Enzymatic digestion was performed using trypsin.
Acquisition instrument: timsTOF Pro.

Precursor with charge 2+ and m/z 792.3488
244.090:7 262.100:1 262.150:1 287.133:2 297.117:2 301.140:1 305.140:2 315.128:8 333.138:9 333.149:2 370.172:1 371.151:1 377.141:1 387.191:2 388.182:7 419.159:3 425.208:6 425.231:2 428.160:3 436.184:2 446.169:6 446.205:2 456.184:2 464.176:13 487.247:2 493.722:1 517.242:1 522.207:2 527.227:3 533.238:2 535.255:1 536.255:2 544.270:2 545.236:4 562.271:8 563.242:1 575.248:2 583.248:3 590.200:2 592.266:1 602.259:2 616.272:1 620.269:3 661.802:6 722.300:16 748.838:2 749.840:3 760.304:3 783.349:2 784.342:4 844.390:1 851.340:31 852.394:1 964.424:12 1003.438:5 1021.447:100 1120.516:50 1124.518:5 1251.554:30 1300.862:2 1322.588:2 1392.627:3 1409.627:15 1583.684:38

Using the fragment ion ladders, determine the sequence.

The uncharged mass of the precursor at m/z 792.3488 (2+) is 1582.683 Da.

y fragments, read from the C-terminus, starting with one water and one proton (19.018):
y2 262.150: +243.132 = maybe D + K, or R + S; order not shown
y3 425.208: +163.058 = Y
y4 562.271: +137.063 = H
y5 722.300: +160.029 = C(+57.02)
y6 851.340: +129.040 = E
y7 964.424: +113.084 = L/I
y8 1021.447: +57.023 = G
y9 1120.516: +99.069 = V
y10 1251.554: +131.038 = M
y11 1322.588: +71.034 = A
y12 1409.627: +87.039 = S
The gap from the last y ion to the whole peptide (MH+) is 174.06, which corresponds to a mass that would fit S + S

From the N-terminus, the b series, with one proton (1.007) as its origin:
b? 262.100: +261.093 = maybe C(+57.02) + T, or F + N, or M(+15.99) + N; order not shown
b? 333.138: +71.038 = A
b? 464.176: +131.038 = M
b? 563.242: +99.066 = V
b? 620.269: +57.027 = G

From these steps alone: [174.06 Da]SAMVGLEC[Carbamidomethyl]HY[243.132 Da]. Mass does not tell L from I, so L stands for either.

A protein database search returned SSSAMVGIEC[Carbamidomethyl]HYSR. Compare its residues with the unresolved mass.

The gap of 174.06 is SS, calculated 174.064.
The gap of 243.132 is SR, calculated 243.133.
Whole peptide: calculated 1582.687 Da, measured 1582.683.

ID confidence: secure
Interpreted peaks:
- 244.090: b3-18
- 262.100: b3
- 262.150: y2
- 315.128: b4-18
- 333.138: b4
- 425.208: y3
- 436.184: a5
- 446.169: b5-18
- 464.176: b5
- 535.255: a6
- 545.236: b6-18
- 562.271: y4
- 563.242: b6
- 590.200: internal EC[Carbamidomethyl]HY
- 602.259: b7-18
- 620.269: b7
- 661.802: y11(2+)
- 722.300: y5
- 748.838: y13(2+)
- 783.349: p-18(2+)
- 844.390: b9-18
- 851.340: y6
- 964.424: y7
- 1003.438: y8-18
- 1021.447: y8
- 1120.516: y9
- 1251.554: y10
- 1322.588: y11
- 1409.627: y12
- 1583.684: p